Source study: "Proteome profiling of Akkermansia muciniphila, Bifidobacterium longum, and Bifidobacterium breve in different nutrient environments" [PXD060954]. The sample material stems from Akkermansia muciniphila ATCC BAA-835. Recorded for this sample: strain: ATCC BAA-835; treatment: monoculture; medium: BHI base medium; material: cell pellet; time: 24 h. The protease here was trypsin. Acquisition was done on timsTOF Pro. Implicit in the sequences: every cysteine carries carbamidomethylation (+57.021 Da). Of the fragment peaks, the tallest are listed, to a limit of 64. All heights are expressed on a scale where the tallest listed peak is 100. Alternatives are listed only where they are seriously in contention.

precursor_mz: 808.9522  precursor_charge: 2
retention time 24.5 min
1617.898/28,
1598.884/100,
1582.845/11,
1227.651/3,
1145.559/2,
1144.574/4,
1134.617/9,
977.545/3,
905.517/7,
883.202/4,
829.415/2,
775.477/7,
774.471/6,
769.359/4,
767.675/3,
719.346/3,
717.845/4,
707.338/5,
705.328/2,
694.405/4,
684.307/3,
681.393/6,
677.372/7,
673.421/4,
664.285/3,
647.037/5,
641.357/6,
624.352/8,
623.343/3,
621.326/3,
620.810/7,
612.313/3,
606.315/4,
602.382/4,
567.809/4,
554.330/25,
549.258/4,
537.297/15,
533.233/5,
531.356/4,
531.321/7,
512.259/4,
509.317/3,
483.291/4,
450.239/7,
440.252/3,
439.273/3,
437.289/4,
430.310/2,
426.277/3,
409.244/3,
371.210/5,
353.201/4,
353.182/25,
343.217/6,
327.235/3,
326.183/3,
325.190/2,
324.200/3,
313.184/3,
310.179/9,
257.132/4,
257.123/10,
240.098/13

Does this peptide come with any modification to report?
No reportable modification.

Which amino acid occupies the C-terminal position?
Lysine, written K.

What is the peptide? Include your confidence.
QQLLASAMTAATALVK
Match probability: 99%
Lower-ranked matches: none

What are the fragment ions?
353.182 = b3-NH3; 554.330 = b5; 537.297 = b5-NH3; 240.098 = b2-NH3; 257.123 = b2; 1134.617 = y12; 624.352 = y13++; 905.517 = y9; 641.357 = b6; 774.471 = y8; 602.382 = y6; 567.809 = y12++; 531.356 = y5; 483.291 = b4; 673.421 = y7; 623.343 = b6-H2O; 430.310 = y4

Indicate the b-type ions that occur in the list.
b2, b4, b5 and b6.

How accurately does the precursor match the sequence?
Theory gives m/z 808.9556; the error is then -4.3 ppm.

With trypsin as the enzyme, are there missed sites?
No, none.